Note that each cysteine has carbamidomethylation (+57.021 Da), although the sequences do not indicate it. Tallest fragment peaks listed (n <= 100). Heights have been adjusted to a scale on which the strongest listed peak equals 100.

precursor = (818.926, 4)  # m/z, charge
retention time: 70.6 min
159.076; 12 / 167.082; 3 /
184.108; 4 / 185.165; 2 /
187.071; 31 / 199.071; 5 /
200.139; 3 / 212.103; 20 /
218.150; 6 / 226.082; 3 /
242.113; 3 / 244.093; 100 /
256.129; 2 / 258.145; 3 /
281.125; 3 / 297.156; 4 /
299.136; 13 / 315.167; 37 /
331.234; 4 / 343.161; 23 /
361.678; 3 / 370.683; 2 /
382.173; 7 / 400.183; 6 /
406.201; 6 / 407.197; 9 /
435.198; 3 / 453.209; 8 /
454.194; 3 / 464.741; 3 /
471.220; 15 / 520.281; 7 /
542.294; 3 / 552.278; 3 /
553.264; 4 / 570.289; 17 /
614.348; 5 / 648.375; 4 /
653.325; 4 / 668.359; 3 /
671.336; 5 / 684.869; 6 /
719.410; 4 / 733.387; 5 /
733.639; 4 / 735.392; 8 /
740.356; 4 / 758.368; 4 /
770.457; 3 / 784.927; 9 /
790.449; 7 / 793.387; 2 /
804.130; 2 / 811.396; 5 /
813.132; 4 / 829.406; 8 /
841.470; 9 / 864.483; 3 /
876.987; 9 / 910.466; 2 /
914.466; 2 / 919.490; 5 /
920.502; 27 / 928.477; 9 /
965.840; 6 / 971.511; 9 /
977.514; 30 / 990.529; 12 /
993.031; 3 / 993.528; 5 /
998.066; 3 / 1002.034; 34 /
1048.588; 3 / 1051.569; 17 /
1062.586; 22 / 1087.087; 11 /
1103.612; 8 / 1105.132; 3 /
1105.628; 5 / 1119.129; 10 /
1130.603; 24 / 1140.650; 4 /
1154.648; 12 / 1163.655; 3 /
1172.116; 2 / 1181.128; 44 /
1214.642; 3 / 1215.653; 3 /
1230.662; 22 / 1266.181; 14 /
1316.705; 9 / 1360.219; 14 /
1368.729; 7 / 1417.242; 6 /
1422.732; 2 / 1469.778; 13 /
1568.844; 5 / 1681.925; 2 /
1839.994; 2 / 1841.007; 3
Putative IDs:
1) DAGVPNSTAVTSAVYSALVTHQIAEAAKIMEK | 99%
Modified residues: none; Calculated mass: 3271.6758 Da; Explained intensity: 75%; From protein: Leucine-rich PPR motif-containing protein, mitochondrial (bsf, Q9VJ86); Organism: Drosophila melanogaster; Measured neutral mass: 3271.675 Da; Residues the ladder does not order: D1-A2, H21-Q22, M30-K32
Annotated peaks:
m/z 407.197: y3 +MEK
m/z 520.281: y4 +I
m/z 648.375: y5 +K
m/z 719.410: y6 +A
m/z 790.449: y7 +A
m/z 919.490: y8 +E
m/z 990.529: y9 +A
m/z 1103.612: y10 +I
m/z 1368.729: y12 +HQ
m/z 684.869: y12^2+
m/z 1469.778: y13 +T
m/z 735.392: y13^2+
m/z 1568.844: y14 +V
m/z 784.927: y14^2+
m/z 1681.925: y15 +L
m/z 841.470: y15^2+
m/z 876.987: y16^2+ +A
m/z 1839.994: y17 +S
m/z 920.502: y17^2+
m/z 1002.034: y18^2+ +Y
m/z 668.359: y18^3+
m/z 1051.569: y19^2+ +V
m/z 1087.087: y20^2+ +A
m/z 1130.603: y21^2+ +S
m/z 1181.128: y22^2+ +T
m/z 1230.662: y23^2+ +V
m/z 1266.181: y24^2+ +A
m/z 1316.705: y25^2+ +T
m/z 1360.219: y26^2+ +S
m/z 1417.242: y27^2+ +N
m/z 977.514: y28^3+ +P
m/z 187.071: b2 +DA
m/z 244.093: b3 +G
m/z 343.161: b4 +V
m/z 258.145: y2-H2O
m/z 1214.642: y11-NH3
m/z 993.031: y18-H2O^2+
m/z 993.528: y18-NH3^2+
m/z 1172.116: y22-H2O^2+
m/z 226.082: b3-H2O
m/z 159.076: a2
m/z 315.167: a4
m/z 184.108: int(PN-CO)
m/z 200.139: int(AK)
m/z 212.103: int(PN)
m/z 281.125: int(PNS-H2O)
m/z 299.136: int(PNS)
m/z 400.183: int(PNST)
m/z 471.220: int(PNSTA)
m/z 570.289: int(PNSTAV)
m/z 1215.653: y11-NH3 isotope
m/z 1841.007: y17 isotope

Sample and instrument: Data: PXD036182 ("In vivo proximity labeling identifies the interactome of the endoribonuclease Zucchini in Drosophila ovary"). Sample from Drosophila melanogaster. The sample: material: ovary; genotype: transgenic Zucchini-TurboID; treatment: bait: Zucchini-TurboID; extract: streptavidin-enriched biotinylated peptides. Digested with trypsin. Acquired on Orbitrap Eclipse with HCD.